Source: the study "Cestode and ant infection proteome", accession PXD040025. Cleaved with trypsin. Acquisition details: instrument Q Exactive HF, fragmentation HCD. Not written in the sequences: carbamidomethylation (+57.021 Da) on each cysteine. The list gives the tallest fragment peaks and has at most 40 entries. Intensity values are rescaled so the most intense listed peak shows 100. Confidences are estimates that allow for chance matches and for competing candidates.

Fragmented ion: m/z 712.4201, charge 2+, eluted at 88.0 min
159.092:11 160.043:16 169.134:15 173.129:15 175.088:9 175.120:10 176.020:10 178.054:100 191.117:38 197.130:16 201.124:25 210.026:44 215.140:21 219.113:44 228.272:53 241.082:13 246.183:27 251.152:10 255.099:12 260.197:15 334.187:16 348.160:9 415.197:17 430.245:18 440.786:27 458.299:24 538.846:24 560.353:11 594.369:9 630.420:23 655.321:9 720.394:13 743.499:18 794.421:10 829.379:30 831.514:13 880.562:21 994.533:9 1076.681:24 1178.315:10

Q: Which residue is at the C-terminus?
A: The residue is lysine (K).

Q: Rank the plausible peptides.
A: FAEPVHILSIAVK (confidence 99%)

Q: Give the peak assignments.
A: [(246.183, "y2 +VK"), (630.420, "y6"), (743.499, "y7 +I"), (880.562, "y8 +H"), (440.786, "y8^2"), (1076.681, "y10 +PV"), (538.846, "y10^2"), (219.113, "b2 +FA"), (348.160, "b3 +E"), (794.421, "b7"), (994.533, "b9 +LS"), (594.369, "y11-H2O^2"), (191.117, "a2"), (334.187, "internal-PVH"), (560.353, "internal-PVHIL")]

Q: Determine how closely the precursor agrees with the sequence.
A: Error +1.5 ppm vs. calculated m/z 712.4190.

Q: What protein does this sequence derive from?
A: Acetyl-CoA carboxylase-like isoform X1 (LOC112461509, A0A6J1QPR7, Temnothorax curvispinosus), residues 1298 to 1310 (not unique: other genes encoding it, 2).